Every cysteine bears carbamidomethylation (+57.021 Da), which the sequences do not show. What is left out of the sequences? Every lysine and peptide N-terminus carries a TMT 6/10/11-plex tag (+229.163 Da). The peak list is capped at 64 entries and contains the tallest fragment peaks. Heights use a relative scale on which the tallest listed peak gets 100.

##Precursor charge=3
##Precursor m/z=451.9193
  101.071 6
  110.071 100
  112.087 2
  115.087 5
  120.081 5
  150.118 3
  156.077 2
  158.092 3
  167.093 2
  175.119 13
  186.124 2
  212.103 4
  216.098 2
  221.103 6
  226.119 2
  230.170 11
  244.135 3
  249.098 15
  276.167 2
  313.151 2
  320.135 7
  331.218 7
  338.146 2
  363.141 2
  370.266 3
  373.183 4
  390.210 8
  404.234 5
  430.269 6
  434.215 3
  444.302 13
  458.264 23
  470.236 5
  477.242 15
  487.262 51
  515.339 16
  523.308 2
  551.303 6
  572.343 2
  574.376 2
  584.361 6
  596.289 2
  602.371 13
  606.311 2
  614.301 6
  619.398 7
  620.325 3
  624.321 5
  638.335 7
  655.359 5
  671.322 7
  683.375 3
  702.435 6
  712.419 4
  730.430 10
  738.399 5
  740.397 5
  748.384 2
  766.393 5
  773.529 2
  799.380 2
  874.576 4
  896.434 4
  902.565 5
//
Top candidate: TIASQHPNTR
Confidence: confident
Molecular formula: C54[13C]4H97N18[15N]O18; Calculated monoisotopic mass: 1352.7364 Da; Backbone bonds with an ion: 9 of 9; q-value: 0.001; Protein match: NADPH oxidase 2 (CYBB, P04839); Measured neutral mass: 1352.736 Da; Residues whose order the peaks leave open: none
Annotated peaks: 101.071 -> immonium Q, 110.071 -> immonium H, 112.087 -> immonium R-NH3, 158.092 -> y1-NH3, 175.119 -> y1, 212.103 -> int PN, 216.098 -> int SQ, 230.170 -> intact tag, 244.135 -> y4++, 276.167 -> y2, 313.151 -> int PNT, 331.218 -> b1, 373.183 -> y3-NH3, 390.210 -> y3, 444.302 -> b2, 470.236 -> y4-NH3, 487.262 -> y4, 515.339 -> b3, 574.376 -> a4, 584.361 -> b4-H2O, 602.371 -> b4, 606.311 -> y5-H2O, 624.321 -> y5, 702.435 -> a5, 712.419 -> b5-H2O, 730.430 -> b5

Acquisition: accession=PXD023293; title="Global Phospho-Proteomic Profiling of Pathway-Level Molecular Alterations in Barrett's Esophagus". The specimen is from Homo sapiens. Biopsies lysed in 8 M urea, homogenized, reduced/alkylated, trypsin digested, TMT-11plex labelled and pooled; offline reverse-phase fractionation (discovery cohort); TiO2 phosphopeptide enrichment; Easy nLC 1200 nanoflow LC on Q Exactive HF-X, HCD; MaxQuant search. Proteolysis: trypsin. MS instrument: Q Exactive HF-X. Multiply charged fragments may be listed at their singly charged m/z, since the data were charge-deconvoluted.